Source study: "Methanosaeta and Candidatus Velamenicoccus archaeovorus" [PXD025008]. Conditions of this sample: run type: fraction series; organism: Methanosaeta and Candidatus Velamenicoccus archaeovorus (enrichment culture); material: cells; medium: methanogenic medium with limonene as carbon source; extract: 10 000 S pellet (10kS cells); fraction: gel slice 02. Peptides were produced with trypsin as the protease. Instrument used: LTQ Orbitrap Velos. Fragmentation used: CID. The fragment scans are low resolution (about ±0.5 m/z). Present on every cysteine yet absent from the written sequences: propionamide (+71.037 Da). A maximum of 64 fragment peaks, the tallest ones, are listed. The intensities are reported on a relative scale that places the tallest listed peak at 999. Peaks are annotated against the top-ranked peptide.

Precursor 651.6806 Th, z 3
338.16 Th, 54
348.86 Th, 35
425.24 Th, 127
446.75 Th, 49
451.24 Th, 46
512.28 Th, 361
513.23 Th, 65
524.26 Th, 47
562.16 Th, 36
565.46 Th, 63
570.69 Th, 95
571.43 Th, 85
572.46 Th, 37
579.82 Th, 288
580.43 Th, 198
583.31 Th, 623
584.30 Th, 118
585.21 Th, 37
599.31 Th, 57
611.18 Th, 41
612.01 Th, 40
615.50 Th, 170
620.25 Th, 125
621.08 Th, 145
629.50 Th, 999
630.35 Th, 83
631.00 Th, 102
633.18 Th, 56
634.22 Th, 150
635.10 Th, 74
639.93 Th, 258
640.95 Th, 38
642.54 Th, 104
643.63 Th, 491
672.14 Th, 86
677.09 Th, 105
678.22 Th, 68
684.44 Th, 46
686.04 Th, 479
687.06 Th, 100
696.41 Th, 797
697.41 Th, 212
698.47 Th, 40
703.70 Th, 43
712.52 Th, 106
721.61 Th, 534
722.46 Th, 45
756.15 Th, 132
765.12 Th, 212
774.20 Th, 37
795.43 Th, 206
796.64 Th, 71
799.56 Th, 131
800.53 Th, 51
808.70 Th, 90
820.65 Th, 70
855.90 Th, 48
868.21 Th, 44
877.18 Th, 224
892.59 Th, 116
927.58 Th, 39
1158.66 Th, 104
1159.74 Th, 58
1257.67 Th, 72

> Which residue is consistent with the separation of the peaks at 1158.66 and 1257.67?
The distance between the peaks is 99.01, which fits the residue mass of valine (V), 99.07.

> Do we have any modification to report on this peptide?
No modifications to list.

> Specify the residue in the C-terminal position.
Arginine, symbol R.

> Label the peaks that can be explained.
338.16 [y2+] | 425.24 [y3+] | 512.28 [y4+] | 583.31 [y5+] | 696.41 [y6+] | 348.86 [y6++] | 795.43 [y7+] | 820.65 [y15++] | 877.18 [y16++] | 927.58 [y17++] | 571.43 [b5+] | 684.44 [b6+] | 1158.66 [b11+] | 579.82 [b11++] | 1257.67 [b12+] | 629.50 [b12++] | 686.04 [b13++] | 721.61 [b14++] | 765.12 [b15++] | 808.70 [b16++] | 677.09 [b13-H2O++] | 712.52 [b14-H2O++] | 756.15 [y14++ or b15-H2O++] | 799.56 [b7+ or b16-H2O++] | 513.23 [y4+ M+1] | 572.46 [b5+ M+1] | 584.30 [y5+ M+1] | 697.41 [y6+ M+1] | 1159.74 [b11+ M+1]

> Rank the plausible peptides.
VTIEKLDSSGQVIASSYR
Confidence: confident, 99%

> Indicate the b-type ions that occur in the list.
b5, b6, b11, b12, b13, b14, b15 and b16.